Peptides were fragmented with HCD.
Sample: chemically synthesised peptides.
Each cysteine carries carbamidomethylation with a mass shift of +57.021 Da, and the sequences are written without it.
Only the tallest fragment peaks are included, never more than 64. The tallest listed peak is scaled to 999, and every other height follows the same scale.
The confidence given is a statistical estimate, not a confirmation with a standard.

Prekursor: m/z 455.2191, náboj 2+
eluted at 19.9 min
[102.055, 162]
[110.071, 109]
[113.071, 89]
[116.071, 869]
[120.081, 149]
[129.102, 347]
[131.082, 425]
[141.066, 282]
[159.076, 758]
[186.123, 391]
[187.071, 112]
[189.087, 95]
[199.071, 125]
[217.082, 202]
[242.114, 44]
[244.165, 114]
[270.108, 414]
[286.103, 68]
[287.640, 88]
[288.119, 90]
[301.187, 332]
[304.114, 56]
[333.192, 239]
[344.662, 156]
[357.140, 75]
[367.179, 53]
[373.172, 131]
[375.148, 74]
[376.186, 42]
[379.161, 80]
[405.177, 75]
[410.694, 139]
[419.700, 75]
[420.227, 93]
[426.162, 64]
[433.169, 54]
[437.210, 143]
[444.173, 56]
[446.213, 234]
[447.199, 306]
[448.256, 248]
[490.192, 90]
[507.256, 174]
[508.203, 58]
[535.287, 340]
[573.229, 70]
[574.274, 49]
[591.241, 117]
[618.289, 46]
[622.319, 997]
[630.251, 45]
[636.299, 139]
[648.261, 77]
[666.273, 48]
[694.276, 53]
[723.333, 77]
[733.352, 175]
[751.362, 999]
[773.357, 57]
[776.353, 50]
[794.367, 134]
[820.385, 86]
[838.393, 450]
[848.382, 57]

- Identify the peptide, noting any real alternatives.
  ASESSFGKP - almost certain

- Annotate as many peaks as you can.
  751.36 (y7) | 622.32 (y6) | 116.07 (y1) | 159.08 (b2) | 838.39 (y8) | 131.08 (a2) | 270.11 (b3-H2O) | 186.12 (internal GK) | 535.29 (y5) | 301.19 (y3) | 141.07 (b2-H2O) | 448.26 (y4) | 333.19 (internal FGK) | 446.21 (parent-H2O 2+) | 217.08 (internal SE) | 733.35 (y7-H2O) | 102.06 (imm(E)) | 120.08 (imm(F)) | 410.69 (y8-H2O 2+) | 794.37 (b8) | 199.07 (internal SE-H2O) | 591.24 (b6-H2O) | 244.17 (y2) | 189.09 (internal SE-CO) | 420.23 (internal SFGK) | 288.12 (b3) | 820.39 (y8-H2O) | 379.16 (internal SSFG) | 648.26 (b7-H2O) | 419.70 (y8 2+) | 357.14 (b4-H2O) | 375.15 (b4) | 286.10 (internal SES-H2O) | 304.11 (internal SES) | 444.17 (b5-H2O) | 367.18 (y7-H2O 2+) | 776.35 (b8-H2O) | 666.27 (b7) | 376.19 (y7 2+)

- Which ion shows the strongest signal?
  The signal at m/z 751.362 is annotated y7: the last 7 residues (ESSFGKP), charge 1+.

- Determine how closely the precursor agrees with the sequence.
  Computed m/z 455.2193, giving -0.3 ppm error.

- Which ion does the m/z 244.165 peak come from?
  mz=244.165; ion=y2; description=the last 2 residues (KP), charge 1+